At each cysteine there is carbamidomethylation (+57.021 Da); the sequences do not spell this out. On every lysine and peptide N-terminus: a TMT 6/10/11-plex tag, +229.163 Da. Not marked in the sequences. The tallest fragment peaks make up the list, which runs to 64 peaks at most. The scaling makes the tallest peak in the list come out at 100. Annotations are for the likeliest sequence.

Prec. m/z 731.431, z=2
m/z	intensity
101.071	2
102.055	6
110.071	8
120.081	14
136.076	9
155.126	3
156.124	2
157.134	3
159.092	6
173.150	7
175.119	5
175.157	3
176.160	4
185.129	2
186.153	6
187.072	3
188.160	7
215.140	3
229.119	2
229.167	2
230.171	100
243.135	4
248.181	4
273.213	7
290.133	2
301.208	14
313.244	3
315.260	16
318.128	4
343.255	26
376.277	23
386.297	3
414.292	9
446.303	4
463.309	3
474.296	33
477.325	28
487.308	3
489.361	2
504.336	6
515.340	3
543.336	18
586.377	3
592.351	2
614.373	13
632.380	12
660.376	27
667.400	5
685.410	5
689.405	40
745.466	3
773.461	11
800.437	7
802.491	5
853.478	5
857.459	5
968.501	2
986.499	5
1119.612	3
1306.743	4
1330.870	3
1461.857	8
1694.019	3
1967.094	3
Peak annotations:
ion	m/z
y1	376.28
y2	477.33
y3	592.35
y4	689.41
y5	802.49
y7	1119.61
b1	343.26
b2	474.30
b3	660.38
b4	773.46
a1	315.26
a2	446.30
a3	632.38
a4	745.47
prec	1461.86
int MW-CO	290.13
int MW	318.13
Imm-W	159.09
tag ion	230.17
Proposed peptides:
* LMWIPDTK | 0.99
Mods: only the fixed ones | Chemical formula: C63[13C]8H114N12[15N]2O16S | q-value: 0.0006 | Protein: DDB1- and CUL4-associated factor 7 (DCAF7, P61962) | Protein positions: 74-81 | Protein's organism: Homo sapiens | Precursor neutral mass: 1460.847 Da | Stretches of unproven order: none

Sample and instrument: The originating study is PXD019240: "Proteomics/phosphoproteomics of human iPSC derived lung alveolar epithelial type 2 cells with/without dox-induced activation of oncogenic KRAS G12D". Sample origin: Homo sapiens. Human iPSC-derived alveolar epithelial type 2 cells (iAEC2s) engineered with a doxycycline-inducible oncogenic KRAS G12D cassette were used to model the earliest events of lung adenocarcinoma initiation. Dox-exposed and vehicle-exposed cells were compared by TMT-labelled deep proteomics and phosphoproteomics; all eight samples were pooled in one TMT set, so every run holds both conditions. Conditions of this sample: strain: iPSC line with NKX2-1 GFP and SFTPC tdTomato reporters; material: iPSC-derived alveolar epithelial type 2 cells; genotype: doxycycline-inducible KRAS G12D in AAVS1; extract: whole proteome; tmt mix: doxycycline vs vehicle. Enzymatic digestion was performed using trypsin. For these measurements the instrument was Q Exactive HF-X. Fragments with a clear isotope pattern were recalculated as singly charged ions.